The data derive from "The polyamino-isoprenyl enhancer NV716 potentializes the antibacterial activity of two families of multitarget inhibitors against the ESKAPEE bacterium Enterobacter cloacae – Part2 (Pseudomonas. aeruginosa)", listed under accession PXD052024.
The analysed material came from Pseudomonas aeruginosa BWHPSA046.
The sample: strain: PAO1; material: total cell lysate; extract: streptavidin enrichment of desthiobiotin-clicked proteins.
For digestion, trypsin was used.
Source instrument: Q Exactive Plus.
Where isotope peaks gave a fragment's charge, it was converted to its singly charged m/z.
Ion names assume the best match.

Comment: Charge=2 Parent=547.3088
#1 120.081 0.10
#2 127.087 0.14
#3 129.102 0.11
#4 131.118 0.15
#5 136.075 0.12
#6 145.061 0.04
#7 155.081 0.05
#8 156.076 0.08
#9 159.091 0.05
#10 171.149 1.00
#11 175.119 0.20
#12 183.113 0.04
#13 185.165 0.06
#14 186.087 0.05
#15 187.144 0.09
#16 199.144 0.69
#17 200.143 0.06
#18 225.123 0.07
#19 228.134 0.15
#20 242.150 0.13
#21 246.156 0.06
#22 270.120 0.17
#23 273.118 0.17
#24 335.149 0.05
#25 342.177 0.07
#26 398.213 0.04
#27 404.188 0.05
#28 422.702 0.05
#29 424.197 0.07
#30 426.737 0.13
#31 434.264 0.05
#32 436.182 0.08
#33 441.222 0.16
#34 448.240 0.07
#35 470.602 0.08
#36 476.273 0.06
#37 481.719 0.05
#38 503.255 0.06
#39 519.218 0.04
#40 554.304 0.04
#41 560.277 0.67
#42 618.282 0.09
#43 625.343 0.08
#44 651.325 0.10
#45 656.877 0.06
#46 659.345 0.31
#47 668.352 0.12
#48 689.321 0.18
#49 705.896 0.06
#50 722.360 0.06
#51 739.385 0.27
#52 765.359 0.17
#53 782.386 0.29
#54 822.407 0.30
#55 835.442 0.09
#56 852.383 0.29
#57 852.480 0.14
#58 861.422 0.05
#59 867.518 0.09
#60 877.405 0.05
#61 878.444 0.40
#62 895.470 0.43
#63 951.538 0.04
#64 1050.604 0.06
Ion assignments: y1 156.076 | a2 171.149 | b2 199.144 | internal-LN 228.134 | y2 270.120 | internal-LNN 342.177 | y3-NH3 424.197 | y3 441.222 | y7²⁺ 448.240 | y4 554.304 | y5-NH3 651.325 | y5 668.352 | y6-NH3 765.359 | y6 782.386 | y7-NH3 878.444 | y7 895.470
Candidate: VVLNNLK(+43.01)NH, 85%
Modifications: carbamylation on K7
Explained intensity: 43%
Bond coverage: 7 of 8
Organism: Pseudomonas aeruginosa
Neutral mass: 1092.603 Da
Order not shown by the fragments: none